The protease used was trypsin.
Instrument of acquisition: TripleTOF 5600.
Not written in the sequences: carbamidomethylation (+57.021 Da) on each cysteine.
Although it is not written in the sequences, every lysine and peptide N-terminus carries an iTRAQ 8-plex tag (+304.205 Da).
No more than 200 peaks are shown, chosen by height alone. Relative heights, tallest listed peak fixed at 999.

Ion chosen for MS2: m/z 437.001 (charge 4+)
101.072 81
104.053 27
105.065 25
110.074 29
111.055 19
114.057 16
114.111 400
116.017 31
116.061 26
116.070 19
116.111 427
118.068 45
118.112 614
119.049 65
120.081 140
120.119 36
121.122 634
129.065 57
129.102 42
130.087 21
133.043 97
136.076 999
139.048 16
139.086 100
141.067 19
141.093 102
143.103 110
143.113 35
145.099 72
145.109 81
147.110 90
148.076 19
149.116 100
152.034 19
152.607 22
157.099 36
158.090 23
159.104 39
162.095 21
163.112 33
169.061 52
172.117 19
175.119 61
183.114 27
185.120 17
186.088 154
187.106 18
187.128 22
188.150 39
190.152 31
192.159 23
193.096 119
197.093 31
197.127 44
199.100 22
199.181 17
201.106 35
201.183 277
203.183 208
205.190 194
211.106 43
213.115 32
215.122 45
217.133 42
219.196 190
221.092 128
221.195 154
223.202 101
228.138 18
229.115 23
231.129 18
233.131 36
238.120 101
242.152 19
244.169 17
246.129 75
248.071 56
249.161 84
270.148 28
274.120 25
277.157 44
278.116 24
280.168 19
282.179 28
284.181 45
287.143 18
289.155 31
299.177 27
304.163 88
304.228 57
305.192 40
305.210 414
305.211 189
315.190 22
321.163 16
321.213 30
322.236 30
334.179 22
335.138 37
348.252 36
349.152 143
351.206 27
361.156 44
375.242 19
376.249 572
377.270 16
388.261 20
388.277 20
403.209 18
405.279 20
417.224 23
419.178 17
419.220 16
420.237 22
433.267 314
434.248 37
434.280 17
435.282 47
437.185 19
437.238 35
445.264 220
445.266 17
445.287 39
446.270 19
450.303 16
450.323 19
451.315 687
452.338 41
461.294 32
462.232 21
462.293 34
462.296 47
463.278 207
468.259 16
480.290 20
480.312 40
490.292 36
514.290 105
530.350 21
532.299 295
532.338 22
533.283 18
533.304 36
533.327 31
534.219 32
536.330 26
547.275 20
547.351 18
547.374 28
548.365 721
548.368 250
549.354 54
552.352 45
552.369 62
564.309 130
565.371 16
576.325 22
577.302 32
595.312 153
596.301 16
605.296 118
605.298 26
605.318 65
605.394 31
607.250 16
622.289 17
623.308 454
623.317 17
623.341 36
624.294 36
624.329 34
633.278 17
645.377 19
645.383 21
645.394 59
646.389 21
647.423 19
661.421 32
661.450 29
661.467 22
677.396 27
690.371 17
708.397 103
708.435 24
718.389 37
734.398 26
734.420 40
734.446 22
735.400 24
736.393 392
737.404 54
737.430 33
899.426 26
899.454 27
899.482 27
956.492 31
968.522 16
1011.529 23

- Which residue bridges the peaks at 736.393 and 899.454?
  The step is 163.061; tyrosine (Y) has residue mass 163.063 and matches it.

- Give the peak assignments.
  451.315: y1 +K
548.368: y2 +P
661.450: y3 +L
376.249: b1 +A
463.278: b2 +S
623.308: b3 +C
736.393: b4 +L
899.454: b5 +Y
445.264: b2-H2O
605.296: b3-H2O
718.389: b4-H2O
348.252: a1
435.282: a2
595.312: a3
708.397: a4
437.185: int. CLY
462.232: int. LYGQ
101.072: Q immonium
133.043: C(cam) immonium
136.076: Y immonium
305.210: cleaved tag
114.111: reporter
116.111: reporter
118.112: reporter
120.119: reporter
121.122: reporter
446.270: b2-H2O isotope

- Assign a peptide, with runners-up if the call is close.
  ASCLYGQLPK, probability 99%

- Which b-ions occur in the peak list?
  b1, b2, b3, b4 and b5.